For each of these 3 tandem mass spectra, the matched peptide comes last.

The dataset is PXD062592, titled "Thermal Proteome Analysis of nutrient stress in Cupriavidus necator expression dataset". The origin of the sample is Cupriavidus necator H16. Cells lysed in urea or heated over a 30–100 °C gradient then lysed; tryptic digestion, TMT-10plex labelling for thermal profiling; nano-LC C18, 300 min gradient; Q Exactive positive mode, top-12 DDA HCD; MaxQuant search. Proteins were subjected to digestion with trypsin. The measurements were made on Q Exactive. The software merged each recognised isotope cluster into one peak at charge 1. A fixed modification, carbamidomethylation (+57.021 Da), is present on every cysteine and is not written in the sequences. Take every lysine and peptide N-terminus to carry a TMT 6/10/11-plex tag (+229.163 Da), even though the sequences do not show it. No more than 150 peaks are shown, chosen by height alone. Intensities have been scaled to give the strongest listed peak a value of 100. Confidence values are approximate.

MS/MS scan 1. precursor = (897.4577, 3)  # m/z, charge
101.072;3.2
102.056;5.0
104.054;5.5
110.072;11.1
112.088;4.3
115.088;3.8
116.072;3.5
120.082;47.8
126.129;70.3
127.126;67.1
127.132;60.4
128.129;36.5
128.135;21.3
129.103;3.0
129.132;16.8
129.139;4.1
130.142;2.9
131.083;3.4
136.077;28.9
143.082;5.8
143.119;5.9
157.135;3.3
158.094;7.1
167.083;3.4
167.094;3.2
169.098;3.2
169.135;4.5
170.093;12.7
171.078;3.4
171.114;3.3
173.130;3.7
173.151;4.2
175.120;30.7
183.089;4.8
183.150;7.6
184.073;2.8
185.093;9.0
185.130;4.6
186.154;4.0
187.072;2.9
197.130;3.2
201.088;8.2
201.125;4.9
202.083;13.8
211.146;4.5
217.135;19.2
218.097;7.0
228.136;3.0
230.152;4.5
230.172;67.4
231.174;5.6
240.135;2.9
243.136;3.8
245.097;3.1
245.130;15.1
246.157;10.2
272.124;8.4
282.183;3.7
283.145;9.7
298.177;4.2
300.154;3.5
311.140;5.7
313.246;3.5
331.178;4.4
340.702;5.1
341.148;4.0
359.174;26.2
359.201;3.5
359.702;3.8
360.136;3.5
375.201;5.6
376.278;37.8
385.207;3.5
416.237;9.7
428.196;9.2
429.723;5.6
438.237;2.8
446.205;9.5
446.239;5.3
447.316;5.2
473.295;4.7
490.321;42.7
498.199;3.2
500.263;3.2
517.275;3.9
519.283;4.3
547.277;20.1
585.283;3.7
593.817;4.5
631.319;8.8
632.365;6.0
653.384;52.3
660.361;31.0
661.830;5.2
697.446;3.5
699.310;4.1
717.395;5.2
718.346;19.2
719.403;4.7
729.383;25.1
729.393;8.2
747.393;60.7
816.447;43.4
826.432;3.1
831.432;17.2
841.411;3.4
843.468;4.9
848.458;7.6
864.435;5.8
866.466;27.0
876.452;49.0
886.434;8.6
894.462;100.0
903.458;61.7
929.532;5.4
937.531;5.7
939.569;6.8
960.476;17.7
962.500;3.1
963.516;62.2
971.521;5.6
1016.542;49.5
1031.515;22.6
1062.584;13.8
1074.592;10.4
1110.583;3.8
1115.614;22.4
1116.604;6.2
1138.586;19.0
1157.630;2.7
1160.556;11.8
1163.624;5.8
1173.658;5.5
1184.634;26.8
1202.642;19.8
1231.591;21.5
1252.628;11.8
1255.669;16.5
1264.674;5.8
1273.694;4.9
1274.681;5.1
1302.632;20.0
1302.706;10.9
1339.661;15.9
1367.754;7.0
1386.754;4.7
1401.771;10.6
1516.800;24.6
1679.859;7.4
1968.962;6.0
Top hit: GEMLSFPFNSSTTVFYYNK 99%
Chemical formula: C120[13C]8H186N24[15N]2O35S; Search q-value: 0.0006; Residues whose order the peaks leave open: G1-E2, P7-F8
Marked peaks: 376.278 -> y1+, 490.321 -> y2+, 653.384 -> y3+, 816.447 -> y4+, 963.516 -> y5+, 1062.584 -> y6+, 1163.624 -> y7+, 1264.674 -> y8+, 416.237 -> b2+, 547.277 -> b3+, 660.361 -> b4+, 747.393 -> b5+, 894.462 -> b6+, 1138.586 -> b8+, 1252.628 -> b9+, 1339.661 -> b10+, 473.295 -> y2-NH3+, 729.383 -> b5-H2O+, 876.452 -> b6-H2O+, 519.283 -> a3+, 632.365 -> a4+, 719.403 -> a5+, 866.466 -> a6+, 1110.583 -> a8+, 173.130 -> int LS-CO, 184.073 -> int NS-H2O, 201.125 -> int LS, 202.083 -> int NS, 217.135 -> int FP-CO, 245.130 -> int FP, 283.145 -> int FY-CO, 311.140 -> int FY, 359.174 -> int PFN, 446.205 -> int PFNS, 102.056 -> imm. E, 104.054 -> imm. M, 120.082 -> imm. F, 136.077 -> imm. Y, 230.172 -> tag ion, 126.129 -> reporter ion, 127.126 -> reporter ion, 127.132 -> reporter ion, 128.129 -> reporter ion, 128.135 -> reporter ion, 129.132 -> reporter ion, 129.139 -> reporter ion, 130.142 -> reporter ion, 231.174 -> tag ion isotope

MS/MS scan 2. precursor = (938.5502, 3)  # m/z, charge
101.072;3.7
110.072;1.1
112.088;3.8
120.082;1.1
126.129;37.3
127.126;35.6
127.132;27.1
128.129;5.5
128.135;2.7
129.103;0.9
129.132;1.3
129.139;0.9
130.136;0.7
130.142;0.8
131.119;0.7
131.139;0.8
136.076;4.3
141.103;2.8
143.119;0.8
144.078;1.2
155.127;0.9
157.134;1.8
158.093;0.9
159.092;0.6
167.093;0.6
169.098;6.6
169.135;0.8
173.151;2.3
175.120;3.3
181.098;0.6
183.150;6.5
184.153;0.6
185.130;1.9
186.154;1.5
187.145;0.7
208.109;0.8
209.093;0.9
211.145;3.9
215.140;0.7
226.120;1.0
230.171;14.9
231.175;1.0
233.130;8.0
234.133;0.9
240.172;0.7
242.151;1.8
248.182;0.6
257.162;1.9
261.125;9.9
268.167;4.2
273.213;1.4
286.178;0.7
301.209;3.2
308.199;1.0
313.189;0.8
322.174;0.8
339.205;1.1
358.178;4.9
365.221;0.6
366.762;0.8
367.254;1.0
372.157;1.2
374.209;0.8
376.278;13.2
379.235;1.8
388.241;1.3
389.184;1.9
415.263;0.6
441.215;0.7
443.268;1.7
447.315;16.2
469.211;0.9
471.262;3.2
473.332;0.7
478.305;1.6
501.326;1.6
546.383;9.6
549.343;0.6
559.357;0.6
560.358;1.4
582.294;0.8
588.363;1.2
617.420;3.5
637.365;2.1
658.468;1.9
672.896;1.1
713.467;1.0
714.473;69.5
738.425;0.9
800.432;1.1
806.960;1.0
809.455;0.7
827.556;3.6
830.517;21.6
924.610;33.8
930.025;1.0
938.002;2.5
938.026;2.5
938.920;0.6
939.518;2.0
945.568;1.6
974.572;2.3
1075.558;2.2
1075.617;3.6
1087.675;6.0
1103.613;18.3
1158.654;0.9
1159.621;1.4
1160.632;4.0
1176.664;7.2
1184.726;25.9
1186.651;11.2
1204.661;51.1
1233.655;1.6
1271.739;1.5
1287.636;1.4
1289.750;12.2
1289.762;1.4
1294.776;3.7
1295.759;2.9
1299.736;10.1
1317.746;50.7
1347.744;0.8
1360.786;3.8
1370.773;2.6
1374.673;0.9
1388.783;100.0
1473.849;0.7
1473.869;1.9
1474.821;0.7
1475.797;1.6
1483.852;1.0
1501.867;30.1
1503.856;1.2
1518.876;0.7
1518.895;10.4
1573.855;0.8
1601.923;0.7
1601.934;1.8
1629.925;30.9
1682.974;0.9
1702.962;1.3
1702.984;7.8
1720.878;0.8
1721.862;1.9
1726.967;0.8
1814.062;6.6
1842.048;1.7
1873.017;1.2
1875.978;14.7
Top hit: AKGDGSETIALQPYPLPAVAK 99%
Chemical formula: C120[13C]12H216N27[15N]3O36; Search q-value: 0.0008; Residues whose order the peaks leave open: G3-D4, G5-S6
Marked peaks: 376.278 -> y1+, 447.315 -> y2+, 546.383 -> y3+, 617.420 -> y4+, 714.473 -> y5+, 827.556 -> y6+, 924.610 -> y7+, 1087.675 -> y8+, 1184.726 -> y9+, 301.209 -> b1+, 658.468 -> b2+, 830.517 -> b4+, 974.572 -> b6+, 1103.613 -> b7+, 1204.661 -> b8+, 1317.746 -> b9+, 1388.783 -> b10+, 1501.867 -> b11+, 1629.925 -> b12+, 1726.967 -> b13+, 1295.759 -> y10-NH3+, 1186.651 -> b8-H2O+, 1299.736 -> b9-H2O+, 1370.773 -> b10-H2O+, 1483.852 -> b11-H2O+, 806.960 -> b12-NH3++, 1873.017 -> b14-NH3+, 273.213 -> a1+, 1075.617 -> a7+, 1176.664 -> a8+, 1289.750 -> a9+, 1360.786 -> a10+, 1473.869 -> a11+, 1601.934 -> a12+, 141.103 -> int PA-CO, 157.134 -> int IA-CO, 169.098 -> int PA, 183.150 -> int PL-CO, 185.130 -> int IA, 187.145 -> int TI-CO, 211.145 -> int PL, 215.140 -> int TI, 226.120 -> int QP, 233.130 -> int PY-CO, 242.151 -> int LQ, 261.125 -> int PY, 268.167 -> int PAV, 286.178 -> int TIA, 308.199 -> int PLP, 313.189 -> int ALQ, 339.205 -> int LQP, 358.178 -> int PYP, 374.209 -> int YPL, 379.235 -> int PLPA, 389.184 -> int QPY, 471.262 -> int PYPL, 478.305 -> int PLPAV, 549.343 -> int PLPAVA, 101.072 -> imm. Q, 136.076 -> imm. Y, 230.171 -> tag ion, 126.129 -> reporter ion, 127.126 -> reporter ion, 127.132 -> reporter ion, 128.129 -> reporter ion, 128.135 -> reporter ion, 129.132 -> reporter ion, 129.139 -> reporter ion, 130.136 -> reporter ion, 130.142 -> reporter ion, 131.139 -> reporter ion, 184.153 -> int PL-CO isotope, 231.175 -> tag ion isotope, 234.133 -> int PY-CO isotope

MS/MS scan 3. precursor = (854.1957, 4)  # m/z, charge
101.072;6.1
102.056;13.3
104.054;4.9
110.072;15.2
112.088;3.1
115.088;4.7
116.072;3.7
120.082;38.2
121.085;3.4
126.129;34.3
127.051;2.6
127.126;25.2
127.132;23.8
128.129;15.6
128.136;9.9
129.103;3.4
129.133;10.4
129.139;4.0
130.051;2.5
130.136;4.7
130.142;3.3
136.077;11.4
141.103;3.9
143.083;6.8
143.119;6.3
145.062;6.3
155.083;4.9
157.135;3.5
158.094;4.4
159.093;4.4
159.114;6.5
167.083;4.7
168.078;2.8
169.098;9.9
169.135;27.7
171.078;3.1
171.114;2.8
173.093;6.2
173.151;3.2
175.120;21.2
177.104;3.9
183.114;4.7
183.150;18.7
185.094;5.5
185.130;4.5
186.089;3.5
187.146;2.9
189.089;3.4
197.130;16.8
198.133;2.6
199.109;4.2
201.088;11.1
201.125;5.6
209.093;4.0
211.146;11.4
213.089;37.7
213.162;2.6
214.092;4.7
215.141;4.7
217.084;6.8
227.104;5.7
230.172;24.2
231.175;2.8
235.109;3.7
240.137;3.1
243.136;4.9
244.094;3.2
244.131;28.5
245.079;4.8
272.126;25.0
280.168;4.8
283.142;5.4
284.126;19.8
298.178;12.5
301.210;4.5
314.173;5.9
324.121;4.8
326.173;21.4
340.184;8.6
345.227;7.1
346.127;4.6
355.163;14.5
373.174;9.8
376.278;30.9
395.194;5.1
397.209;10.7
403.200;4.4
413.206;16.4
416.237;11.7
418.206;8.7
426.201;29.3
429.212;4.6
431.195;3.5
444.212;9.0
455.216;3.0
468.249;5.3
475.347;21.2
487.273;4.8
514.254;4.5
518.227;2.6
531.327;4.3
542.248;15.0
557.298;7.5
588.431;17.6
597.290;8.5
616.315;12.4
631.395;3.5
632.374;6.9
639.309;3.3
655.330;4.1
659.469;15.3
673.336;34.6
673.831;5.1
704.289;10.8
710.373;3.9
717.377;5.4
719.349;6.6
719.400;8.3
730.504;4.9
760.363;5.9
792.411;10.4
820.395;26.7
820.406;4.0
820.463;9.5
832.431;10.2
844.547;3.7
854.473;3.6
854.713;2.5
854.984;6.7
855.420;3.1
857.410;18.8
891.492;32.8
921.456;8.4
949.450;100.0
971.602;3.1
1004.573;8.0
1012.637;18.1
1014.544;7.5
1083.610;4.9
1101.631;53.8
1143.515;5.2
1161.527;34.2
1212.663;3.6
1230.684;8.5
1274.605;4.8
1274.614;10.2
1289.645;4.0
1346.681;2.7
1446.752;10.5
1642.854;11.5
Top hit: ADAEGFEPDLAAELIPVTDEPIATSTSVGLR 99%
Chemical formula: C147[13C]4H242N35[15N]O53; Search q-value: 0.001; Residues whose order the peaks leave open: P8-D9, A11-I15, P16-V17, T18-D19, S27-V28, G29-L30
Marked peaks: 175.120 -> y1+, 345.227 -> y3+, 531.327 -> y5+, 632.374 -> y6+, 719.400 -> y7+, 820.463 -> y8+, 891.492 -> y9+, 1004.573 -> y10+, 1101.631 -> y11+, 1230.684 -> y12+, 1446.752 -> y14+, 1642.854 -> y16+, 301.210 -> b1+, 416.237 -> b2+, 487.273 -> b3+, 616.315 -> b4+, 673.336 -> b5+, 820.395 -> b6+, 949.450 -> b7+, 1161.527 -> b9+, 1274.614 -> b10+, 158.094 -> y1-NH3+, 1083.610 -> y11-H2O+, 1212.663 -> y12-H2O+, 655.330 -> b5-H2O+, 1143.515 -> b9-H2O+, 792.411 -> a6+, 921.456 -> a7+, 244.131 -> int SVG, 272.126 -> int AAE, 280.168 -> int PVT-H2O, 298.178 -> int PVT, 314.173 -> int AEL, 326.173 -> int PDL, 346.127 -> int TDE, 397.209 -> int PDLA, 413.206 -> int PVTD, 431.195 -> int GFEP, 455.216 -> int EPDL, 468.249 -> int PDLAA, 542.248 -> int PVTDE, 597.290 -> int PDLAAE, 102.056 -> imm. E, 112.088 -> imm. R-NH3, 120.082 -> imm. F, 230.172 -> tag ion, 126.129 -> reporter ion, 127.126 -> reporter ion, 127.132 -> reporter ion, 128.129 -> reporter ion, 128.136 -> reporter ion, 129.133 -> reporter ion, 129.139 -> reporter ion, 130.136 -> reporter ion, 130.142 -> reporter ion, 121.085 -> imm. F isotope, 231.175 -> tag ion isotope